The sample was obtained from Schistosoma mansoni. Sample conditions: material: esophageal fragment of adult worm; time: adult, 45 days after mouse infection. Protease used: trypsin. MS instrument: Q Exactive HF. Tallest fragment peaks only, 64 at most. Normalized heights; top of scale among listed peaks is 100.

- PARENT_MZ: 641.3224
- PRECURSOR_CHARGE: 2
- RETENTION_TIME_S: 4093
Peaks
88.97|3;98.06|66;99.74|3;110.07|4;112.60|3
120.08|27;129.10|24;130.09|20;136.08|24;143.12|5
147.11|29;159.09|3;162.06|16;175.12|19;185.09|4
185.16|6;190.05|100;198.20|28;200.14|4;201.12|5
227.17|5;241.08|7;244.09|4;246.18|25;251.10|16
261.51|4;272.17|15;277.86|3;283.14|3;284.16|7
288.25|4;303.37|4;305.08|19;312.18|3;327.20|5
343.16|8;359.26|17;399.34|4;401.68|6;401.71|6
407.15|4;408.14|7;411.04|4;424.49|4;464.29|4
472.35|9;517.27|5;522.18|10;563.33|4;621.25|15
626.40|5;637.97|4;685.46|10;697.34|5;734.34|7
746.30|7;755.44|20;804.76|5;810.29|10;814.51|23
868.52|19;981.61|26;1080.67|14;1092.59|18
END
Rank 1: (+42.01)-M(+15.99)DYENVLLVK (0.99)
PTMs: acetylation on the N-terminus and oxidation on M1 | Elemental formula: C57H92N12O19S | Calculated mass: 1280.6322 Da | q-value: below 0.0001 | Organism: Schistosoma mansoni | Observed mass: 1280.630 Da
Fragment assignments:
ion	m/z
y1	147.11
y2	246.18
y3	359.26
y4	472.35
y6	685.46
y7	814.51
y9	1092.59
b1	190.05
b2	305.08
b6	810.29
y1-H2O	129.10
y1-NH3	130.09
b2-CH4SO	241.08
b6-CH4SO	746.30
a1	162.06
int LL	227.17
int EN	244.09
int NVL	327.20
int ENV	343.16
int YEN	407.15
int DYE	408.14
int DYEN	522.18
imm(Y)	136.08
Likely co-fragmented peptide: TTVLLEQLIPR, 2+, precursor 641.89. Ions: y1 175.12, y2 272.17, y5 626.40, y6 755.44, y7 868.52, y8 981.61, y9 1080.67